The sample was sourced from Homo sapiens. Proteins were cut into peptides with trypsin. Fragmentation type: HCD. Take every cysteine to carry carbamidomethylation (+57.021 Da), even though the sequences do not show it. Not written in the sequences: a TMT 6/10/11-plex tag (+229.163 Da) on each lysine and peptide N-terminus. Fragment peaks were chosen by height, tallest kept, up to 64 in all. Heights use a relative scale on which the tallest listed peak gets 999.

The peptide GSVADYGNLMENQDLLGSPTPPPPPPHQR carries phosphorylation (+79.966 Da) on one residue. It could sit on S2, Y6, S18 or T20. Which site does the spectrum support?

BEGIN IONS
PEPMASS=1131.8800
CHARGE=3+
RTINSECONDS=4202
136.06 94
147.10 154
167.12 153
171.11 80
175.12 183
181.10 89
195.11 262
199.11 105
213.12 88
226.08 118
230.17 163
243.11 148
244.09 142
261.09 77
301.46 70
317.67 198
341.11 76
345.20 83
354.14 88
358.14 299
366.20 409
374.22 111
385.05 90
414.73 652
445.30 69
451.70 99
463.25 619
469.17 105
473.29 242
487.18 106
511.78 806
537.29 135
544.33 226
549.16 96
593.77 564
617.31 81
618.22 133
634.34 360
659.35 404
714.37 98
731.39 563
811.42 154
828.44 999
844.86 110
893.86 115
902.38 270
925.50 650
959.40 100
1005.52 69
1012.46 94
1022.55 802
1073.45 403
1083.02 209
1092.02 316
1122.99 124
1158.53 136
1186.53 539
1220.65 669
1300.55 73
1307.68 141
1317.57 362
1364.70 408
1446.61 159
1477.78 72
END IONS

The peptide is GSVADY[Phospho]GNLMENQDLLGSPTPPPPPPHQR; the site is Y6. A modification at Y6 accounts for b3 at 473.29, b4 at 544.33 and b5 at 659.35, whereas one at S2 does not. Putting the modification on Y6 matches b8 at 1073.45, b9 at 1186.53 and y13 at 1364.70; putting it on S18 does not. It is Y6, and not T20, that fits b8 at 1073.45, y11 at 1220.65 and y13 at 1364.70.

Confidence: 0.99
Ions assigned: 175.12 [y1], 537.29 [y4], 634.34 [y5], 317.67 [y5^2], 731.39 [y6], 366.20 [y6^2], 828.44 [y7], 414.73 [y7^2], 925.50 [y8], 463.25 [y8^2], 1022.55 [y9], 511.78 [y9^2], 1220.65 [y11], 1307.68 [y12], 1364.70 [y13], 1477.78 [y14], 374.22 [b2], 473.29 [b3], 544.33 [b4], 659.35 [b5], 902.38 [b6], 959.40 [b7], 1073.45 [b8], 1186.53 [b9], 1317.57 [b10], 1446.61 [b11], 617.31 [y5-NH3], 714.37 [y6-NH3], 811.42 [y7-NH3], 1005.52 [y9-NH3], 1300.55 [b10-NH3], 445.30 [a3], 1158.53 [a9], 167.12 [internal PP-CO], 171.11 [internal VA], 181.10 [internal PT-H2O], 195.11 [internal PP], 199.11 [internal PT], 226.08 [internal EN-H2O], 243.11 [internal NQ], 244.09 [internal EN], 261.09 [internal ME], 358.14 [internal NQD], 487.18 [internal ENQD], 230.17 [tag ion]